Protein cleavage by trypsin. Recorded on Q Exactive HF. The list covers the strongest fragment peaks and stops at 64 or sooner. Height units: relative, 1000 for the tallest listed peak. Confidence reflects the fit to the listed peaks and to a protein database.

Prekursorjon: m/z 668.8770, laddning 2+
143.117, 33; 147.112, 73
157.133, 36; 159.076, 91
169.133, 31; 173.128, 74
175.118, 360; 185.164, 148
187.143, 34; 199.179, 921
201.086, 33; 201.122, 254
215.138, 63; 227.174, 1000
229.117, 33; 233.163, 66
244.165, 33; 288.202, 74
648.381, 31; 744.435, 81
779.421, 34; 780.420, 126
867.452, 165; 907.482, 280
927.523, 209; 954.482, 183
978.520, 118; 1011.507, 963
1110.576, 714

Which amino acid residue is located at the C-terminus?
Arginine [R].

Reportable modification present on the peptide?
No, none.

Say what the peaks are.
y1 (175.118), y2 (288.202), y6 (780.420), y7 (867.452), y8 (954.482), y9 (1011.507), y10 (1110.576), b2 (227.174), a2 (199.179)

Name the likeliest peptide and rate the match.
LLVGSSSEYILR
Probability correct: 99%

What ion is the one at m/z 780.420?
The identity of the m/z 780.420 peak is y6: the last 6 residues (SEYILR), charge 1+.

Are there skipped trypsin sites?
None present.